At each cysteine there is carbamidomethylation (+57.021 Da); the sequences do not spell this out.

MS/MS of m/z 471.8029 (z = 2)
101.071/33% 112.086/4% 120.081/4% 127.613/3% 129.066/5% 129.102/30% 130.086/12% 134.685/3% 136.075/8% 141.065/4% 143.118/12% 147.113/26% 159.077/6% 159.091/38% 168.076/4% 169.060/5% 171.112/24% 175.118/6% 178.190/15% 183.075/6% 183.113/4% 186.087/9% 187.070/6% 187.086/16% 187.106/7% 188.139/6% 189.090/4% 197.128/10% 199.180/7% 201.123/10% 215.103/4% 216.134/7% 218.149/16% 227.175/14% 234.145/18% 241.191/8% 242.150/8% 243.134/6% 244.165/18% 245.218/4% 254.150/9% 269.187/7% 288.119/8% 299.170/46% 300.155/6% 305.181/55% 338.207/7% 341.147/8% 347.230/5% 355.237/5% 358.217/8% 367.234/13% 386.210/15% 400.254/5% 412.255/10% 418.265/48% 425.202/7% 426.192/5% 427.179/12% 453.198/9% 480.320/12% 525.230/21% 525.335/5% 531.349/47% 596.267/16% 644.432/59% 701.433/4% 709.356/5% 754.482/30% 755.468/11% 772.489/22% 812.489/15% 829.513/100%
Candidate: LGQLLLSAK
Match confidence: 0.99
Modifications: none
Molecular formula: C43H79N11O12
Backbone bonds with an ion: 8 of 8
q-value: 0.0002
Annotated peaks: 101.071: immonium Q; 129.102: y(1)-H2O; 130.086: y(1)-NH3; 141.065: SA-H2O internal; 143.118: a(2); 147.113: y(1); 159.077: SA internal; 171.112: b(2); 186.087: GQ internal; 199.180: LL-CO internal; 201.123: y(2)-NH3; 218.149: y(2); 227.175: LL internal; 242.150: QL internal; 299.170: b(3); 305.181: y(3); 400.254: y(4)-H2O; 412.255: b(4); 418.265: y(4); 525.335: b(5); 531.349: y(5); 644.432: y(6); 754.482: y(7)-H2O; 755.468: y(7)-NH3; 772.489: y(7); 812.489: y(8)-NH3; 829.513: y(8)

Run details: Protease used: trypsin. Mass spectrometer: Orbitrap Fusion Lumos.